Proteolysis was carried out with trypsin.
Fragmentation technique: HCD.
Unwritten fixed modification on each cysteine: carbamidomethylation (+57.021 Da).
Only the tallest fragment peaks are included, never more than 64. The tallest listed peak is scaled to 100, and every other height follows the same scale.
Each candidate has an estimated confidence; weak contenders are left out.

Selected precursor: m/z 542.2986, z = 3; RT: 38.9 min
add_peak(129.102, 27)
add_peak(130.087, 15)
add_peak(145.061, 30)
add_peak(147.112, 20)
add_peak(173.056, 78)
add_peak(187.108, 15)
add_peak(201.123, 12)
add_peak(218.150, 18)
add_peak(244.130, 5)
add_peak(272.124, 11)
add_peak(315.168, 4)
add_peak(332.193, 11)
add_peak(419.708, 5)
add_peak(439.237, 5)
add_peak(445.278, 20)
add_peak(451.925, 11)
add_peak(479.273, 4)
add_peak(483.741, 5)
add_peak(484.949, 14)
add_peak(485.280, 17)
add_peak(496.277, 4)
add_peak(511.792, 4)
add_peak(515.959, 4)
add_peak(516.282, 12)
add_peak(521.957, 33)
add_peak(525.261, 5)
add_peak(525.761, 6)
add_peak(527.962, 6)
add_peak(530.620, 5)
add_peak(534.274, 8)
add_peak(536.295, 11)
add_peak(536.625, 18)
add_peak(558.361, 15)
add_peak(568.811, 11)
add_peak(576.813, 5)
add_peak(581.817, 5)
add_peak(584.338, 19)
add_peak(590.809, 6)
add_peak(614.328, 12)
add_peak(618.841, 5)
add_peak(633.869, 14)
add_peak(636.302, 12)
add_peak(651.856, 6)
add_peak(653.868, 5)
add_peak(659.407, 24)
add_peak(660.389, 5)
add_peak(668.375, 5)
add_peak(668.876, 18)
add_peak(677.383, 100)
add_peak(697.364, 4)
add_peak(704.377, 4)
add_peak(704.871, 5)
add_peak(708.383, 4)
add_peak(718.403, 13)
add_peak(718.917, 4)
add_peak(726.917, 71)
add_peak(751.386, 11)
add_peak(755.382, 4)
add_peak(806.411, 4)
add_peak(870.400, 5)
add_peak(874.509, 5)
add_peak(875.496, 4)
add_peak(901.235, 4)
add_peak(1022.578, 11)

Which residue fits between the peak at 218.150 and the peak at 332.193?
The residue mass of asparagine (N) is 114.043, which matches the gap of 114.043.

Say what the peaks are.
147.112	y_1
218.150	y_2
332.193	y_3
445.278	y_4
558.361	y_5
659.407	y_6
874.509	y_8
584.338	y_10++
633.869	y_11++
677.383	y_12++
451.925	y_12+++
726.917	y_13++
484.949	y_13+++
173.056	b_1
272.124	b_2
614.328	b_5
751.386	b_6
419.708	b_7++
483.741	b_8++
590.809	b_10++
704.377	b_12++
129.102	y_1-H2O
130.087	y_1-NH3
201.123	y_2-NH3
315.168	y_3-NH3
668.375	y_12-H2O++
668.876	y_12-NH3++
718.403	y_13-NH3++
525.261	b_9-H2O++
145.061	a_1
244.130	a_2
536.295	prec-H2O+++
536.625	prec-NH3+++
187.108	internal VS
485.280	y_13+++ isotope
525.761	b_9-H2O++ isotope

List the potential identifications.
(carb)-EVSVRHSQTILNAK 0.99